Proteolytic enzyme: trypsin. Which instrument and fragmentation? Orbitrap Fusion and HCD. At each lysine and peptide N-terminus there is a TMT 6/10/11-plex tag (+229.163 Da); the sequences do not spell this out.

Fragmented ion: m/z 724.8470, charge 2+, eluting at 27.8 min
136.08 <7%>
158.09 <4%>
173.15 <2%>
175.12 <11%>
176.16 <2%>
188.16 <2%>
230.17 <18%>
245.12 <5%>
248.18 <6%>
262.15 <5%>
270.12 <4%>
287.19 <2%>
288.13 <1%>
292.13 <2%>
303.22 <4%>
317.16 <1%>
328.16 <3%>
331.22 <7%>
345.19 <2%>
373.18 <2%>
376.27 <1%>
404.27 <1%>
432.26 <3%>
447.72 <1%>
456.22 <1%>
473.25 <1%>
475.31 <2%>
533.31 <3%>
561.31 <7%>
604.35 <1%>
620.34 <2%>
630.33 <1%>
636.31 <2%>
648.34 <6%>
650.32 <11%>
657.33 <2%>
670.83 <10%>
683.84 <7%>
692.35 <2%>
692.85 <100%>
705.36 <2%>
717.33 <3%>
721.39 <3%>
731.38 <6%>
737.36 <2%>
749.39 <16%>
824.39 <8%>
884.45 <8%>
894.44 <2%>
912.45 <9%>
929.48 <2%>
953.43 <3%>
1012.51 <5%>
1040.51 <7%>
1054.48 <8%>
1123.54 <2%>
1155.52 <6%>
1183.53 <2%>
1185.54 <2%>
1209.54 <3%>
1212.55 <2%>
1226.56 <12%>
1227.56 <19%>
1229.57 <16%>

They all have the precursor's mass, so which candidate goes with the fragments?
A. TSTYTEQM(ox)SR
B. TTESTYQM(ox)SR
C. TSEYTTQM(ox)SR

B
Series b and y, matched ions: 5 for A, 9 for B and 5 for C.

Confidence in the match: near certain
Ion assignments:
m/z 136.08: imm(Y)
m/z 158.09: y1-NH3
m/z 175.12: y1
m/z 230.17: whole tag
m/z 245.12: y2-NH3
m/z 262.15: y2
m/z 303.22: a1
m/z 331.22: b1
m/z 345.19: y3-CH4SO
m/z 404.27: a2
m/z 432.26: b2
m/z 473.25: y4-CH4SO
m/z 533.31: a3
m/z 561.31: b3
m/z 620.34: a4
m/z 630.33: b4-H2O
m/z 636.31: y5-CH4SO
m/z 648.34: b4
m/z 692.85: prec-CH4SO++
m/z 721.39: a5
m/z 731.38: b5-H2O
m/z 737.36: y6-CH4SO
m/z 749.39: b5
m/z 824.39: y7-CH4SO
m/z 884.45: a6
m/z 894.44: b6-H2O
m/z 912.45: b6
m/z 953.43: y8-CH4SO
m/z 1012.51: a7
m/z 1040.51: b7
m/z 1054.48: y9-CH4SO
m/z 1123.54: b8-CH4SO